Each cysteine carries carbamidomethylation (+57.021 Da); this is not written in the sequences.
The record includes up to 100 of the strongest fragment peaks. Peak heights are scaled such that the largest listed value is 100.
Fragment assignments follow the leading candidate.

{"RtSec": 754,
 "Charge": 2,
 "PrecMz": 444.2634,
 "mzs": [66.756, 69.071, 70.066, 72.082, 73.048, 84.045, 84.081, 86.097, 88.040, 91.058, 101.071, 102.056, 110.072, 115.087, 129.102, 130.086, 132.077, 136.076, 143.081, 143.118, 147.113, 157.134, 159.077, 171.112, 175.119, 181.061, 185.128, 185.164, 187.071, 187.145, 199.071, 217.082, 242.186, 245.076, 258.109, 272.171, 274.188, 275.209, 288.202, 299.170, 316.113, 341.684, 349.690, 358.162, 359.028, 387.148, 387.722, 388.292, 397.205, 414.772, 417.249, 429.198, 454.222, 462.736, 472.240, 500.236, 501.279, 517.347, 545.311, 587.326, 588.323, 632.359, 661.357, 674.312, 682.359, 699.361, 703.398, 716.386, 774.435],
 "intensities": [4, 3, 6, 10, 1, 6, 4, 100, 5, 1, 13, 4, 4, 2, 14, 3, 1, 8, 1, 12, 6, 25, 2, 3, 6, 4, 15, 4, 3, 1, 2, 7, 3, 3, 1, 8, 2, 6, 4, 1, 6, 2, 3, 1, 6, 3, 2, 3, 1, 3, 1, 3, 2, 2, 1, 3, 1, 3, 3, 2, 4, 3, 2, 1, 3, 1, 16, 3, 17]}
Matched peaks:
- 147.113: y1 +K
- 275.209: y2 +K
- 388.292: y3 +L
- 632.359: y5 +DE
- 703.398: y6 +A
- 774.435: y7 +A
- 387.722: y7(2+)
- 185.128: b2 +IA
- 500.236: b5 +ADE
- 129.102: y1-H2O
- 130.086: y1-NH3
- 157.134: a2
- 472.240: a5
- 115.087: internal-AA-CO
- 143.081: internal-AA
- 159.077: internal-AD-CO
- 187.071: internal-AD
- 217.082: internal-DE-CO
- 242.186: internal-LK
- 245.076: internal-DE
- 258.109: internal-AAD
- 316.113: internal-ADE
- 358.162: internal-DEL
- 387.148: internal-AADE
- 429.198: internal-ADEL
- 84.045: imm. E-H2O
- 84.081: imm. K-NH3
- 86.097: imm. L/I
- 88.040: imm. D
- 102.056: imm. E
Peptide call: IAADELKK
Estimated confidence: very high
Protein match: Beta sliding clamp (dnaN, Q1DFQ6)
Protein positions: 5-12
Measured neutral mass: 886.512 Da

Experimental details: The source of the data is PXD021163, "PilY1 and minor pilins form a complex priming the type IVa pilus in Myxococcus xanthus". The sample was taken from Myxococcus xanthus DK 1622. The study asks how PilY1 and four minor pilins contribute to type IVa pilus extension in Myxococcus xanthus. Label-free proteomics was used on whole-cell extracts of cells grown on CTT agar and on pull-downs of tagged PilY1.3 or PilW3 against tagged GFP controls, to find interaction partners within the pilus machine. Digestion: trypsin. Analysis was carried out on Q Exactive.